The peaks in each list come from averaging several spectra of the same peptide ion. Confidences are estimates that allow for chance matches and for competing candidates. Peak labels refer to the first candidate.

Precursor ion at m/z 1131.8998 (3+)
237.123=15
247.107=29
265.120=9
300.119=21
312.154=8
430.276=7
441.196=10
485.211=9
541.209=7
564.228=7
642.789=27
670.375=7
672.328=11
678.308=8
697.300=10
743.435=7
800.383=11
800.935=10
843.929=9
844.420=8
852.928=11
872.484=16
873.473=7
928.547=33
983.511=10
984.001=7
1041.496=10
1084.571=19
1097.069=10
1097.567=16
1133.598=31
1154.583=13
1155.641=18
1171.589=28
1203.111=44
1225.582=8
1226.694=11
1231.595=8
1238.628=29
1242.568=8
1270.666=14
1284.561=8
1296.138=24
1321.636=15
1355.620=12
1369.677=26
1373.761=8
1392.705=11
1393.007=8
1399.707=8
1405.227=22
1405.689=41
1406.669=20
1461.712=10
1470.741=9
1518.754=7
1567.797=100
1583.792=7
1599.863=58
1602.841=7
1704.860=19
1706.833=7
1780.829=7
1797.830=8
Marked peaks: 430.276 -> y4, 743.435 -> y7 +AIE, 872.484 -> y8 +E, 1084.571 -> y10 +PD, 1171.589 -> y11 +S, 1270.666 -> y12 +V, 1231.595 -> y23²⁺, 670.375 -> b6, 1154.583 -> y11-NH3, 843.929 -> b15-NH3²⁺, 844.420 -> b15-NH3²⁺ M+1, 873.473 -> y8 M+1
Candidate peptides: {"DKELLAFDAPDLDLFHPADVSPDEAIELAAR": "90%"}
Mods: none | Elemental formula: C152H233N37O51 | Calculated mass: 3392.6776 Da | Intensity explained: 14% | Residues the ladder does not order: D1-A6, F7-D8, A9-D19, P22-D23, A25-E27, L28-R31

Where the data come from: The sample is from Escherichia coli. The data were collected using HCD fragmentation.